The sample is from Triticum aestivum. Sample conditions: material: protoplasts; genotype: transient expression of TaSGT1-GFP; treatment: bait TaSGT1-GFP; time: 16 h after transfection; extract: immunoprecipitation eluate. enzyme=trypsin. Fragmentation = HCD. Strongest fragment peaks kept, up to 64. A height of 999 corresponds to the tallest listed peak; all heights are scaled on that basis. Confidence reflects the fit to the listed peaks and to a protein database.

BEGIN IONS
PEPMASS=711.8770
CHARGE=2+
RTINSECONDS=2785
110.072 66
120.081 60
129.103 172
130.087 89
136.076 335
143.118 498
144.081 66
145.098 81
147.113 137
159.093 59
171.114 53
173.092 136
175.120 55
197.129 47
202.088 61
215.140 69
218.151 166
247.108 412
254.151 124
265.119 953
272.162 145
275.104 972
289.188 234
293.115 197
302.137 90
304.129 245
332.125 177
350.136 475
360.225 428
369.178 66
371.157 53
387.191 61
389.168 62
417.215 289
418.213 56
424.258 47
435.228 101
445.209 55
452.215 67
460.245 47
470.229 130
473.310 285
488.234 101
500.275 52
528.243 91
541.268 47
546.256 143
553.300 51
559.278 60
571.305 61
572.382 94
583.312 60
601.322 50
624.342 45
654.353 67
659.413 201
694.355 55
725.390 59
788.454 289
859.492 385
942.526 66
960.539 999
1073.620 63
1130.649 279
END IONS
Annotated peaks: 147.113 (y1), 218.151 (y2), 289.188 (y3), 360.225 (y4), 473.310 (y5), 572.382 (y6), 659.413 (y7), 788.454 (y8), 859.492 (y9), 960.539 (y10), 1073.620 (y11), 1130.649 (y12), 293.115 (b2), 350.136 (b3), 129.103 (y1-18), 130.087 (y1-17), 272.162 (y3-17), 942.526 (y10-18), 275.104 (b2-18), 332.125 (b3-18), 445.209 (b4-18), 546.256 (b5-18), 265.119 (a2), 143.118 (internal GI-28), 145.098 (internal TA-28), 171.114 (internal GI), 173.092 (internal TA), 197.129 (internal IT-18), 215.140 (internal IT), 302.137 (internal TAE), 387.191 (internal AESV), 389.168 (internal TAES), 435.228 (internal YGIT), 136.076 (Y immonium)
Top candidate: EYGITAESVIAAAK
Confidence: near certain
Molecular formula: C63H103N15O22 | Calculated monoisotopic mass: 1421.7402 Da | Mass error: -0.5 ppm | Cleavages seen: 12 of 13 | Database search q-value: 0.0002 | Precursor neutral mass: 1421.739 Da | Residues whose order the peaks leave open: E1-Y2